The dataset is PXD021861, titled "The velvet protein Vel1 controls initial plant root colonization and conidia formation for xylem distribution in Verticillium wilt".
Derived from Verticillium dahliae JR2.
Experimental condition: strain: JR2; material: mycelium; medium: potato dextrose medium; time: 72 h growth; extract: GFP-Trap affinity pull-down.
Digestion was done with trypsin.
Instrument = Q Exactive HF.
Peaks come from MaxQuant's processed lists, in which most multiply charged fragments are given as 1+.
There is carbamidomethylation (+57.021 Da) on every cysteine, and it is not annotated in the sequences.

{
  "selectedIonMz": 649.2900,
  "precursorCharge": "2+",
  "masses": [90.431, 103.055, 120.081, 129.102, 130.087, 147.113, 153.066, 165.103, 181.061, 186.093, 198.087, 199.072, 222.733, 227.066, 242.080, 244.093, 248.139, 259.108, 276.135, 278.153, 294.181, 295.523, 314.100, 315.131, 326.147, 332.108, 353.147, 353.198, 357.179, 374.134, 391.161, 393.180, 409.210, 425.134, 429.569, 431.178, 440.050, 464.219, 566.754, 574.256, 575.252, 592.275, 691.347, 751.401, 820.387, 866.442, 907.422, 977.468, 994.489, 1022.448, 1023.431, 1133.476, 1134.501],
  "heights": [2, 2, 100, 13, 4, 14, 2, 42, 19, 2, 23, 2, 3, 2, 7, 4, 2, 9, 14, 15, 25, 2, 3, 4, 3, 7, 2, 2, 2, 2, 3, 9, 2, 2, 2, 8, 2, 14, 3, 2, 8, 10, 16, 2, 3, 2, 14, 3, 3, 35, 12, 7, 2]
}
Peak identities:
* 147.11 = y1+
* 278.15 = y2+
* 393.18 = y3+
* 464.22 = y4+
* 592.28 = y5+
* 691.35 = y6+
* 820.39 = y7+
* 907.42 = y8+
* 1022.45 = y9+
* 276.14 = b2+
* 391.16 = b3+
* 129.10 = y1-H2O+
* 130.09 = y1-NH3+
* 575.25 = y5-NH3+
* 566.75 = y10-H2O++
* 259.11 = b2-NH3+
* 374.13 = b3-NH3+
* 248.14 = a2+
* 244.09 = internal QD
* 314.10 = internal DSE-H2O
* 315.13 = internal QAD
* 332.11 = internal DSE
* 357.18 = internal EVQ
* 431.18 = internal DSEV
* 120.08 = imm F
Assignment: FQDSEVQADMK (99%)
Mods: none; Monoisotopic mass: 1296.5656 Da; Mass error: -0.1 ppm; Share of listed intensity explained: 63%; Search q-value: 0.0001; Protein match: Hsp70-like protein (BJF96_g302, A0A2J8E5I6); Protein's organism: Verticillium dahliae; Observed mass: 1296.565 Da; Stretches of unproven order: F1-Q2